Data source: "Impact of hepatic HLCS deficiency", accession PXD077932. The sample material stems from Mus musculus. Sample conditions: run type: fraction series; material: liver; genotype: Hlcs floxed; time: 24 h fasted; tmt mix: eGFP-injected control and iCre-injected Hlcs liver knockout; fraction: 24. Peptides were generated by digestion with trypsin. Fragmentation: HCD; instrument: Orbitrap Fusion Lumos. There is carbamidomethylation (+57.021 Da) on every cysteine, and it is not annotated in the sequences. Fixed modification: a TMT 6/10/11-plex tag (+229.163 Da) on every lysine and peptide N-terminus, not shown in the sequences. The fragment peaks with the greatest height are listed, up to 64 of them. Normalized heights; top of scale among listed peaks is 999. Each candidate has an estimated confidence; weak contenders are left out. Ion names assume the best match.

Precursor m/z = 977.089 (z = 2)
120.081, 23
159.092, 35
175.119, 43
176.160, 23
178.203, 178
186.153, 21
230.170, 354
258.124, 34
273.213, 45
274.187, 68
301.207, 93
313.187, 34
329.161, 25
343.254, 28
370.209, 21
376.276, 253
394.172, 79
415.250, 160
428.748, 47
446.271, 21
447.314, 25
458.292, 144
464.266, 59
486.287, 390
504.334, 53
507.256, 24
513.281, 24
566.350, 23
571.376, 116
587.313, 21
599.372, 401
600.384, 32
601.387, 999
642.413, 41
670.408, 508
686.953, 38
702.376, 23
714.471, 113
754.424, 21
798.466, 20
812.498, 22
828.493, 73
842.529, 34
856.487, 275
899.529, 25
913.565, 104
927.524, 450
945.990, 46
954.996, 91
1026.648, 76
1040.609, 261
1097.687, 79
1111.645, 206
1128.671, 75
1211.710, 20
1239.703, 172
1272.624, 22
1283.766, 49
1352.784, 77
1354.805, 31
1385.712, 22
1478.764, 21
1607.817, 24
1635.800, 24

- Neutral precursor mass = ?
  Using (m/z − 1.00728) × 2, the mass is 1952.163 Da.

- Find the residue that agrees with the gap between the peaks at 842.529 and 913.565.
  Observed difference: 71.036. Matching residue: alanine (A). Residue mass: 71.037.

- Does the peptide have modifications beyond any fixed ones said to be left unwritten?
  No modifications to list.

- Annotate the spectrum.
  y1 +K = 376.276, y2 +Q = 504.334, y3 +P = 601.387, y4 +I = 714.471, y5 +Q = 842.529, y6 +A = 913.565, y7 +L = 1026.648, y8 +A = 1097.687, y9 +W = 1283.766, y10 +A = 1354.805, b1 +A = 301.207, b2 +N = 415.250, b3 +A = 486.287, b4 +I = 599.372, b5 +A = 670.408, b6 +W = 856.487, b7 +A = 927.524, b8 +L = 1040.609, b9 +A = 1111.645, b10 +Q = 1239.703, b11 +I = 1352.784, a1 = 273.213, a3 = 458.292, a4 = 571.376, a5 = 642.413, a6 = 828.493, a7 = 899.529, a10 = 1211.710, int AW = 258.124, int LAQ = 313.187, int AWA = 329.161, int NAIA = 370.209, imm W = 159.092, whole tag = 230.170

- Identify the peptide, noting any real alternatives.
  ANAIAWALAQIPQK
How sure: very high